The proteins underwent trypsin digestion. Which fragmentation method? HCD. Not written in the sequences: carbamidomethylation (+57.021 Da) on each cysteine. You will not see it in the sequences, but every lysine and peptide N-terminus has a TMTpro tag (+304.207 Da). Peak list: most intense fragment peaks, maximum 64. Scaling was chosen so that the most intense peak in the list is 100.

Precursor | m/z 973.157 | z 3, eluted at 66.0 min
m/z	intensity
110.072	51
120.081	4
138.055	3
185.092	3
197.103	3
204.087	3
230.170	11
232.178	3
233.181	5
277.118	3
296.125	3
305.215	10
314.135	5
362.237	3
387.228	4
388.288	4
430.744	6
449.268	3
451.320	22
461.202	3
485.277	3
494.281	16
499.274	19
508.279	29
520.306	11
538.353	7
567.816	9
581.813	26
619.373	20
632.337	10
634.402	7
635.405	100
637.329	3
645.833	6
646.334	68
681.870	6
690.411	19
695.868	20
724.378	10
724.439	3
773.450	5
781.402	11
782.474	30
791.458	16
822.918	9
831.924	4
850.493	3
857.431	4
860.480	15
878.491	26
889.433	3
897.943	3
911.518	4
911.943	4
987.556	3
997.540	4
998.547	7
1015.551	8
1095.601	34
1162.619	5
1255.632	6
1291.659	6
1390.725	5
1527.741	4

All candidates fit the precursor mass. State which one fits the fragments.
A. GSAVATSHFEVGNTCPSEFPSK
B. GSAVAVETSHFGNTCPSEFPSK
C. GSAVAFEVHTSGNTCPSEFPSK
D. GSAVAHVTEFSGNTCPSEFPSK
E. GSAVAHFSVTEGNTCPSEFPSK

Candidate A. b and y ions that find a matching peak: 28 for A, 20 for B, 20 for C, 20 for D and 20 for E.

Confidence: firm, 99%
Labelled peaks: imm(H) 110.072, imm(F) 120.081, int PS 185.092, int FE 277.118, int PSE-H2O 296.125, intact tag 305.215, int PSE 314.135, b1 362.237, b2 449.268, y1 451.320, int PSEF 461.202, b8-H2O++ 499.274, b8++ 508.279, b3 520.306, y2 538.353, b9++ 581.813, b4 619.373, y3 635.405, b10-H2O++ 637.329, b10++ 646.334, b5 690.411, b11++ 695.868, b12++ 724.378, b6-H2O 773.450, b13++ 781.402, y4 782.474, b6 791.458, b14-H2O++ 822.918, b14++ 831.924, a7 850.493, b7-H2O 860.480, b7 878.491, y5 911.518, b15++ 911.943, a8 987.556, b8-H2O 997.540, y6 998.547, b8 1015.551, y7 1095.601, b9 1162.619, y8 1255.632, b10 1291.659, b11 1390.725, y11 1527.741